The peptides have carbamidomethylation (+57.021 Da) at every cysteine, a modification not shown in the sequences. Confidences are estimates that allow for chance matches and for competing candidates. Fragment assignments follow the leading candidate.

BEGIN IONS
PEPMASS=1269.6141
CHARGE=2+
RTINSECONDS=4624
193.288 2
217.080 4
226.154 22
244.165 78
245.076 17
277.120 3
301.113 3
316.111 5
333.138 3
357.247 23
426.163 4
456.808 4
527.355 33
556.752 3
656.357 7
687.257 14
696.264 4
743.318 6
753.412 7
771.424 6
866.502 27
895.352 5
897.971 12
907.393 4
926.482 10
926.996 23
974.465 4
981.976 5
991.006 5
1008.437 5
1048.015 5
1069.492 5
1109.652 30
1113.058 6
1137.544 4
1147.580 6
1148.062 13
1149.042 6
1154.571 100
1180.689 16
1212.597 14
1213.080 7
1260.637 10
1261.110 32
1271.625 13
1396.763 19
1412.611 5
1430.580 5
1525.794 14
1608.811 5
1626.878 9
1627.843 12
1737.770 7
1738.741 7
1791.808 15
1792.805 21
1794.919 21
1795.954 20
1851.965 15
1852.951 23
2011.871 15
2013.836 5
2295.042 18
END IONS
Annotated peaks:
217.080: a2
226.154: y2-H2O
244.165: y2
245.076: b2
301.113: NEG internal
316.111: b3
357.247: y3
426.163: b4-H2O
527.355: y5
687.257: b6
753.412: y7-H2O
771.424: y7
895.352: b9-NH3
897.971: y17^2
926.482: y18^2
991.006: y19^2
1048.015: y20^2
1109.652: y10
1147.580: y22^2
1180.689: y11
1261.110: prec-NH3^2
1396.763: y13
1525.794: y14
1626.878: y15
1794.919: y17
1851.965: y18
2011.871: b19
2295.042: b22
Interpretation: DEAQNEGPATESEAPLKEDGLLPK
Posterior probability: 0.99
Lower-ranked matches: nothing close
PTMs: none
Calculated monoisotopic mass: 2537.2133 Da
Explained intensity: 52%
Backbone bonds with an ion: 15 of 23
Neutral mass: 2537.214 Da

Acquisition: The analysed material came from Homo sapiens. Sample details: strain: K562; treatment: none (nuclear proteome); extract: nuclear extract, FASP digest; method: label-free, SAX fractionation; fraction: SAX pH 3. Proteins were subjected to digestion with trypsin. Which fragmentation method? HCD.